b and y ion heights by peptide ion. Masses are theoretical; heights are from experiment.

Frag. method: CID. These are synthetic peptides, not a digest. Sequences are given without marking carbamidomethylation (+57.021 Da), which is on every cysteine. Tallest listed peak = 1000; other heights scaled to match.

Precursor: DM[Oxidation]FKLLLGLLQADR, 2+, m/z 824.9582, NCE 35
	263.070 / 51 [b2]
	290.146 / 14 [y2]
	361.183 / 48 [y3]
	410.138 / 87 [b3]
	439.246 / 8 [b7²⁺]
	443.261 / 3 [y8²⁺]
	489.242 / 154 [y4]
	524.299 / 7 [b9²⁺]
	538.233 / 63 [b4]
	580.841 / 6 [b10²⁺]
	602.326 / 201 [y5]
	620.393 / 36 [y11²⁺]
	651.317 / 152 [b5]
	680.389 / 15 [b12²⁺]
	693.927 / 86 [y12²⁺]
	715.410 / 136 [y6]
	764.401 / 190 [b6]
	767.445 / 456 [y13²⁺]
	772.431 / 1000 [y7]
	877.485 / 273 [b7]
	885.515 / 564 [y8]
	934.507 / 48 [b8]
	998.599 / 558 [y9]
	1047.591 / 77 [b9]
	1111.683 / 495 [y10]
	1160.675 / 60 [b10]
	1239.778 / 52 [y11]
	1288.733 / 26 [b11]
	1359.771 / 18 [b12]
	1386.847 / 27 [y12]
	1474.797 / 73 [b13]

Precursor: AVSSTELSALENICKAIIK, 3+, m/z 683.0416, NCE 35
	258.145 / 103 [b3]
	260.197 / 16 [y2]
	345.177 / 17 [b4]
	373.281 / 13 [y3]
	423.267 / 12 [y7²⁺]
	444.318 / 22 [y4]
	446.225 / 41 [b5]
	480.289 / 29 [y8²⁺]
	544.810 / 59 [y9²⁺]
	572.413 / 22 [y5]
	575.267 / 55 [b6]
	601.352 / 117 [y10²⁺]
	636.871 / 150 [y11²⁺]
	688.351 / 3 [b7]
	732.444 / 23 [y6]
	736.929 / 458 [y13²⁺]
	775.383 / 25 [b8]
	801.450 / 670 [y14²⁺]
	802.403 / 259 [b15²⁺]
	845.528 / 37 [y7]
	846.420 / 24 [b9]
	851.974 / 819 [y15²⁺]
	894.464 / 54 [b17²⁺]
	895.490 / 1000 [y16²⁺]
	951.006 / 14 [b18²⁺]
	959.504 / 36 [b10]
	959.571 / 36 [y8]
	988.540 / 65 [y18²⁺]
	1088.547 / 18 [b11]
	1088.613 / 18 [y9]
	1201.697 / 7 [y10]
	1202.590 / 6 [b12]
	1272.734 / 1 [y11]
	1315.674 / 2 [b13]
	1475.705 / 4 [b14]

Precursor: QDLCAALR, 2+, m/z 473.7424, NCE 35
	175.119 / 329 [y1]
	244.093 / 173 [b2]
	288.203 / 680 [y2]
	295.658 / 228 [y5²⁺]
	352.200 / 253 [y6²⁺]
	357.177 / 711 [b3]
	359.240 / 1000 [y3]
	430.277 / 973 [y4]
	517.208 / 30 [b4]
	588.245 / 25 [b5]
	590.308 / 711 [y5]
	703.392 / 315 [y6]
	772.366 / 103 [b7]
	818.419 / 70 [y7]

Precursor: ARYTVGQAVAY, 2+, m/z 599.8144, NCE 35
	182.081 / 83 [y1]
	228.146 / 13 [b2]
	253.118 / 317 [y2]
	296.166 / 1 [b5²⁺]
	352.187 / 39 [y3]
	388.706 / 7 [b7²⁺]
	391.209 / 10 [b3]
	423.224 / 51 [y4]
	424.225 / 126 [b8²⁺]
	473.759 / 485 [b9²⁺]
	492.257 / 52 [b4]
	509.277 / 1000 [b10²⁺]
	551.282 / 10 [y5]
	564.296 / 3 [y10²⁺]
	591.325 / 122 [b5]
	608.304 / 34 [y6]
	648.346 / 13 [b6]
	707.372 / 30 [y7]
	776.405 / 138 [b7]
	808.420 / 6 [y8]
	847.442 / 192 [b8]
	946.510 / 672 [b9]
	971.483 / 22 [y9]
	1017.548 / 164 [b10]

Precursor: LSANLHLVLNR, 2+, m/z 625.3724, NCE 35
	175.119 / 2 [y1]
	201.123 / 16 [b2]
	272.160 / 30 [b3]
	289.162 / 83 [y2]
	375.219 / 2 [b7²⁺]
	376.232 / 99 [y6²⁺]
	386.203 / 98 [b4]
	402.246 / 348 [y3]
	424.753 / 5 [b8²⁺]
	432.774 / 37 [y7²⁺]
	481.295 / 64 [b9²⁺]
	489.796 / 216 [y8²⁺]
	499.287 / 105 [b5]
	501.314 / 407 [y4]
	525.314 / 486 [y9²⁺]
	538.317 / 13 [b10²⁺]
	568.830 / 436 [y10²⁺]
	614.398 / 692 [y5]
	636.346 / 167 [b6]
	749.430 / 245 [b7]
	751.457 / 1000 [y6]
	848.499 / 269 [b8]
	864.541 / 208 [y7]
	961.583 / 123 [b9]
	978.584 / 90 [y8]
	1049.621 / 54 [y9]
	1075.626 / 62 [b10]
	1136.653 / 17 [y10]

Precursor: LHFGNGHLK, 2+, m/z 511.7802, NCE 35
	147.113 / 10 [y1]
	228.124 / 2 [b4²⁺]
	251.150 / 504 [b2]
	260.197 / 16 [y2]
	285.145 / 7 [b5²⁺]
	313.174 / 6 [y6²⁺]
	382.185 / 33 [b7²⁺]
	397.256 / 20 [y3]
	398.219 / 178 [b3]
	438.727 / 57 [b8²⁺]
	454.277 / 27 [y4]
	455.238 / 439 [y8²⁺]
	455.240 / 439 [b4]
	568.320 / 18 [y5]
	569.283 / 18 [b5]
	625.342 / 201 [y6]
	626.305 / 82 [b6]
	763.363 / 44 [b7]
	772.410 / 1000 [y7]
	876.448 / 75 [b8]
	909.469 / 7 [y8]

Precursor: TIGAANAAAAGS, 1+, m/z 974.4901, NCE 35
	305.146 / 2 [y4]
	343.198 / 6 [b4]
	376.183 / 5 [y5]
	414.235 / 9 [b5]
	447.220 / 13 [y6]
	528.278 / 46 [b6]
	561.263 / 77 [y7]
	599.315 / 156 [b7]
	632.300 / 61 [y8]
	670.352 / 251 [b8]
	703.337 / 20 [y9]
	741.389 / 542 [b9]
	760.358 / 385 [y10]
	812.426 / 1000 [b10]
	869.448 / 542 [b11]
	873.442 / 15 [y11]

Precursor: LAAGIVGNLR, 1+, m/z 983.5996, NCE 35
	288.203 / 159 [y2]
	313.187 / 397 [b4]
	402.246 / 152 [y3]
	426.271 / 959 [b5]
	459.267 / 471 [y4]
	525.340 / 842 [b6]
	558.336 / 451 [y5]
	582.361 / 298 [b7]
	671.420 / 102 [y6]
	696.404 / 781 [b8]
	728.441 / 695 [y7]
	799.478 / 685 [y8]
	809.488 / 1000 [b9]
	870.516 / 371 [y9]

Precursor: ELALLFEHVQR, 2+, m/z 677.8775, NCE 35
	243.134 / 52 [b2]
	303.178 / 94 [y2]
	314.171 / 112 [b3]
	402.246 / 117 [y3]
	408.212 / 32 [y6²⁺]
	427.255 / 139 [b4]
	464.754 / 89 [y7²⁺]
	477.258 / 11 [b8²⁺]
	521.296 / 177 [y8²⁺]
	539.305 / 326 [y4]
	540.339 / 110 [b5]
	556.814 / 368 [y9²⁺]
	613.356 / 85 [y10²⁺]
	687.408 / 30 [b6]
	815.416 / 1000 [y6]
	816.450 / 274 [b7]
	928.500 / 573 [y7]
	953.509 / 92 [b8]
	1041.584 / 139 [y8]
	1052.578 / 110 [b9]
	1112.621 / 77 [y9]
	1180.636 / 85 [b10]
	1225.705 / 4 [y10]

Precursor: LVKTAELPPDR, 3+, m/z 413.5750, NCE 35
	171.131 / 4 [b3²⁺]
	175.119 / 28 [y1]
	194.103 / 5 [y3²⁺]
	213.160 / 70 [b2]
	242.629 / 1000 [y4²⁺]
	257.173 / 9 [b5²⁺]
	290.146 / 8 [y2]
	299.171 / 80 [y5²⁺]
	321.695 / 51 [b6²⁺]
	341.255 / 16 [b3]
	378.237 / 509 [b7²⁺]
	387.199 / 287 [y3]
	399.211 / 39 [y7²⁺]
	426.763 / 54 [b8²⁺]
	442.302 / 11 [b4]
	475.289 / 9 [b9²⁺]
	484.251 / 827 [y4]
	513.783 / 299 [y9²⁺]
	532.803 / 16 [b10²⁺]
	563.317 / 86 [y10²⁺]
	597.336 / 27 [y5]
	642.382 / 205 [b6]
	726.378 / 3 [y6]
	755.466 / 329 [b7]
	797.415 / 1 [y7]
	852.519 / 1 [b8]
	898.463 / 1 [y8]

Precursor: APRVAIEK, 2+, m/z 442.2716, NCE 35
	147.113 / 160 [y1]
	169.097 / 5 [b2]
	212.637 / 6 [b4²⁺]
	248.156 / 7 [b5²⁺]
	276.155 / 101 [y2]
	280.176 / 1 [y5²⁺]
	304.698 / 5 [b6²⁺]
	325.198 / 30 [b3]
	358.227 / 16 [y6²⁺]
	369.219 / 29 [b7²⁺]
	389.239 / 54 [y3]
	406.753 / 105 [y7²⁺]
	424.267 / 65 [b4]
	460.277 / 18 [y4]
	495.304 / 157 [b5]
	559.345 / 35 [y5]
	608.388 / 682 [b6]
	715.446 / 12 [y6]
	737.430 / 1000 [b7]
	812.499 / 8 [y7]

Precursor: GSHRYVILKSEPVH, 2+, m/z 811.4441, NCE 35
	352.198 / 299 [y3]
	405.229 / 36 [y7²⁺]
	407.222 / 108 [b7²⁺]
	438.221 / 126 [b4]
	527.811 / 31 [b9²⁺]
	568.273 / 285 [y5]
	571.327 / 30 [b10²⁺]
	601.284 / 67 [b5]
	635.849 / 243 [b11²⁺]
	670.888 / 58 [y11²⁺]
	684.375 / 120 [b12²⁺]
	696.367 / 488 [y6]
	700.353 / 261 [b6]
	733.909 / 978 [b13²⁺]
	739.417 / 186 [y12²⁺]
	782.933 / 337 [y13²⁺]
	813.437 / 37 [b7]
	922.536 / 189 [y8]
	926.521 / 585 [b8]
	1021.604 / 42 [y9]
	1054.616 / 575 [b9]
	1141.648 / 100 [b10]
	1184.667 / 24 [y10]
	1270.690 / 1000 [b11]
	1367.743 / 19 [b12]
	1466.811 / 330 [b13]

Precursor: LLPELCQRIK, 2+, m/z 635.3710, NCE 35
	227.175 / 23 [b2]
	260.197 / 4 [y2]
	324.228 / 1 [b3]
	352.697 / 1 [y5²⁺]
	409.239 / 16 [y6²⁺]
	416.298 / 9 [y3]
	453.271 / 4 [b4]
	505.776 / 15 [b8²⁺]
	522.287 / 1000 [y8²⁺]
	544.357 / 13 [y4]
	562.318 / 9 [b9²⁺]
	566.355 / 6 [b5]
	578.829 / 41 [y9²⁺]
	704.387 / 33 [y5]
	726.385 / 4 [b6]
	817.471 / 41 [y6]
	854.444 / 2 [b7]
	946.514 / 10 [y7]
	1010.545 / 9 [b8]
	1043.567 / 99 [y8]
	1123.629 / 13 [b9]
	1156.651 / 1 [y9]